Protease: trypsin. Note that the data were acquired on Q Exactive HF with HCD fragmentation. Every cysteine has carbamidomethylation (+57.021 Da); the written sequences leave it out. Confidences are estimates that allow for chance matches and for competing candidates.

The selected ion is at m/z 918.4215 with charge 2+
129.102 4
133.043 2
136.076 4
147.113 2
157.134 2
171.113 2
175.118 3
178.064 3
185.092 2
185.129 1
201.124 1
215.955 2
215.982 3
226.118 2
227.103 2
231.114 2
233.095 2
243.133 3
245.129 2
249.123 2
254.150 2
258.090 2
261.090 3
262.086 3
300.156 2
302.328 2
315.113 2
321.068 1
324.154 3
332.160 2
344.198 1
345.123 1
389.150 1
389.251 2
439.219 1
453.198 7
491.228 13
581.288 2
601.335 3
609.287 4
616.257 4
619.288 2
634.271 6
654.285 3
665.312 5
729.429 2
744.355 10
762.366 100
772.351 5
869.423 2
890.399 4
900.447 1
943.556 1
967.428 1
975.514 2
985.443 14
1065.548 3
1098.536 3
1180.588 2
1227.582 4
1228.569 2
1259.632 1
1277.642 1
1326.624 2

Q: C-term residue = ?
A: K (lysine).

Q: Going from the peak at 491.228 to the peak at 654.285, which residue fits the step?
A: Gap: 163.057 | Match: tyrosine (Y) | Residue mass: 163.063

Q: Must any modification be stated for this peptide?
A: No, none to report.

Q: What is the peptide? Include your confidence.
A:
1) FTTCVELPSFYPCSK - 99%

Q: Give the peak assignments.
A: 147.113 y(1) | 491.228 y(4) | 654.285 y(5) | 985.443 y(8) | 1098.536 y(9) | 1227.582 y(10) | 1326.624 y(11) | 249.123 b(2) | 129.102 y(1)-H2O | 967.428 y(8)-H2O | 231.114 b(2)-H2O | 332.160 b(3)-H2O | 133.043 imm(C(cam)) | 136.076 imm(Y)

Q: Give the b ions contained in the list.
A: b2.

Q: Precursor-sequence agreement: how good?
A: Compared with the calculated m/z (918.4208), the error amounts to +0.8 ppm.

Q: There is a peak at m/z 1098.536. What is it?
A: The identity of the m/z 1098.536 peak is y(9): the last 9 residues (LPSFYPCSK), charge 1+.

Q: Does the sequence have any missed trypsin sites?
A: There are none.